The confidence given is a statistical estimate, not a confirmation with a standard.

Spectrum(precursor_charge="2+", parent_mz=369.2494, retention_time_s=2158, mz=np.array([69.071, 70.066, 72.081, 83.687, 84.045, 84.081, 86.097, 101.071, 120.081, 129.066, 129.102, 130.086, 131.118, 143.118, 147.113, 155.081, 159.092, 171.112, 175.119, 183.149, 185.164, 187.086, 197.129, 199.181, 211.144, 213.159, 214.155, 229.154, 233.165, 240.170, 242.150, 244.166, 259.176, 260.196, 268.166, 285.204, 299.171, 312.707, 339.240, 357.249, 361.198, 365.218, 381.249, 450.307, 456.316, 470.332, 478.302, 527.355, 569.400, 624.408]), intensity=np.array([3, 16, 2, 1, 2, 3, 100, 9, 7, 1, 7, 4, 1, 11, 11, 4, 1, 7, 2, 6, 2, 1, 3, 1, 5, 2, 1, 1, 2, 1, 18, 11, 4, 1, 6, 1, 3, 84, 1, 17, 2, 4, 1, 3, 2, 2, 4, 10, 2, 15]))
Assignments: 86.097 is imm(L/I) | 312.707 is y6(2+) | 357.249 is y3 | 70.066 is imm(P) | 624.408 is y6 | 147.113 is y1 | 143.118 is GL-CO internal | 527.355 is y5 | 129.102 is y1-H2O | 171.112 is GL internal | 268.166 is b3 | 183.149 is a2 | 211.144 is b2 | 130.086 is y1-NH3 | 478.302 is b5 | 365.218 is PGLP internal | 155.081 is PG internal | 84.081 is imm(K-NH3) | 450.307 is a5 | 470.332 is y4 | 339.240 is y3-H2O | 240.170 is a3 | 381.249 is b4 | 260.196 is y2
Peptide matches: {"IPGLPLK": "99%"}
Mods: none | Theoretical neutral mass: 736.4847 Da | Intensity explained: 79% | Backbone bonds with an ion: 6 of 6 | From protein: polyribonucleotide nucleotidyltransferase (PSYICH_LOCUS13330, A0A9P0D3R5) | Location: 556-562 | Taxon: Psylliodes chrysocephalus | Precursor neutral mass: 736.484 Da | Residues whose order the peaks leave open: none

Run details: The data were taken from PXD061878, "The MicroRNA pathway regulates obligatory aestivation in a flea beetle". Species: Psylliodes chrysocephalus. Sample conditions: material: whole body, adult females (pool of 4). The protein sample was treated with trypsin for digestion. Recorded with HCD fragmentation (instrument: Q Exactive).